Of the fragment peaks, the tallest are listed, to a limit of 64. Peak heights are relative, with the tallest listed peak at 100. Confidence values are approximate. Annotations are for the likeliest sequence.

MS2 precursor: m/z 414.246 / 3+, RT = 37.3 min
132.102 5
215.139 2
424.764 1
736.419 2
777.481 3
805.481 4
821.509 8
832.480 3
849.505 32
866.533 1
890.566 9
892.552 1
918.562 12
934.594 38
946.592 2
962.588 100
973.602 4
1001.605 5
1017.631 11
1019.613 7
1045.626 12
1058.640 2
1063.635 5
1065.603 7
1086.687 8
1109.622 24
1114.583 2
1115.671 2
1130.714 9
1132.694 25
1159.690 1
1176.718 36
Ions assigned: y1 +L (132.102), b7 (736.419), b8 +L (849.505), b9 +L (962.588), b10 +M(+15.99) (1109.622), y2-CH4SO (215.139), b8-NH3 (832.480), b10-CH4SO (1045.626), a8 (821.509), a9 (934.594)
Matches: {"TPRRPAGLLM(+15.99)L": "good, 90%"}
PTMs: oxidation on M10; Monoisotopic mass: 1239.7122 Da; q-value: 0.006; Protein: Lymphocyte antigen 75 (LY75, O60449); Protein positions: 7-17; Neutral mass: 1239.716 Da; Order not shown by the fragments: T1-G7

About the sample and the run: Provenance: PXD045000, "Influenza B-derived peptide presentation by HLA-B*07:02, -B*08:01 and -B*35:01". The biological material was derived from Homo sapiens. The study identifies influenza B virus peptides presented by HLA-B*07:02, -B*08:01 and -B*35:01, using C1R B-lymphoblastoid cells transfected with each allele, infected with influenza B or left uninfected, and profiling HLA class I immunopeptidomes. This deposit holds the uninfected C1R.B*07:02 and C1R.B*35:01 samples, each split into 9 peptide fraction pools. The peptides under study were measured in the absence of a protease digestion step. Acquisition instrument: Q Exactive.